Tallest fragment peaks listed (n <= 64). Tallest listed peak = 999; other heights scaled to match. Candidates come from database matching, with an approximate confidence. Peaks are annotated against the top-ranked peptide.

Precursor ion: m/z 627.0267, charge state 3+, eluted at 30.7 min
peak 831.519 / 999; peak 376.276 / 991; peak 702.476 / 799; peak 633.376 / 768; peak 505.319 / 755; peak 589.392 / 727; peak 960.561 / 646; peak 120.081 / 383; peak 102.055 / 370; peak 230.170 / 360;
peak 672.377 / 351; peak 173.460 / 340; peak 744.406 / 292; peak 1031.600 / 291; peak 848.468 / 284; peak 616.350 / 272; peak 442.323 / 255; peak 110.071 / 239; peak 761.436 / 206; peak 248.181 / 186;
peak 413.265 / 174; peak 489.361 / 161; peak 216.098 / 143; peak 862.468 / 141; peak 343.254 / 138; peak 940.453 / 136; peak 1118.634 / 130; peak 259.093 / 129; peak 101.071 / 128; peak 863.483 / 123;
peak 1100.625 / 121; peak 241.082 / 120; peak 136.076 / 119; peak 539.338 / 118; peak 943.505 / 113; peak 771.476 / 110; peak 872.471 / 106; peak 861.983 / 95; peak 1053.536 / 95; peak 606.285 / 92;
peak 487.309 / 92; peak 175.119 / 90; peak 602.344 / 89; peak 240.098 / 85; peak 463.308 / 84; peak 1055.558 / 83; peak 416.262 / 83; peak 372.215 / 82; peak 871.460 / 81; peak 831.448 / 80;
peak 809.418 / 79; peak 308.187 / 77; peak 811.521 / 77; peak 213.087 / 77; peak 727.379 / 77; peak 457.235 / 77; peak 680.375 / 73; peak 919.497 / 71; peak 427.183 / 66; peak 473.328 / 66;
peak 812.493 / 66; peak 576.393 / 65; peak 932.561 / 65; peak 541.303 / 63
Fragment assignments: 376.28 is y1 +K(tmt); 505.32 is y2 +E; 633.38 is y3 +Q; 761.44 is y4 +Q; 848.47 is y5 +S; 919.50 is y6 +A; 343.25 is b1 +(tmt)-I; 442.32 is b2 +V; 589.39 is b3 +F; 702.48 is b4 +L; 831.52 is b5 +E; 960.56 is b6 +E; 1031.60 is b7 +A; 1118.63 is b8 +S; 487.31 is y2-H2O; 616.35 is y3-NH3; 308.19 is y3-H2O^2+; 744.41 is y4-NH3; 372.22 is y4-H2O^2+; 831.45 is y5-NH3; 1100.63 is b8-H2O; 932.56 is a6; 216.10 is int. SQ; 241.08 is int. EE-H2O; 259.09 is int. EE; 101.07 is Imm-Q; 102.06 is Imm-E; 120.08 is Imm-F; 230.17 is whole tag
Peptide: (tmt)-IVFLEEASQQEK(tmt) [high]
PTMs: a TMT 6/10/11-plex tag on the N-terminus and a TMT 6/10/11-plex tag on K12
Formula: C79[13C]8H141N17[15N]2O26
Error: +4.2 ppm
Bond coverage: 11 of 11
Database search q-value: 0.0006
From protein: Guanine deaminase (GDA, Q9Y2T3)
Protein positions: 42-53
Protein's organism: Homo sapiens
Neutral mass: 1878.058 Da
Residues whose order the peaks leave open: none

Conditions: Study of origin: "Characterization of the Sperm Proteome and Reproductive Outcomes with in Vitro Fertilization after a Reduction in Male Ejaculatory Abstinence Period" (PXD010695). The sample was prepared from Homo sapiens. Conditions of this sample: material: sperm from semen; clinical group: normal. The digest was prepared with trypsin. MS/MS on Orbitrap Fusion, fragmentation by HCD.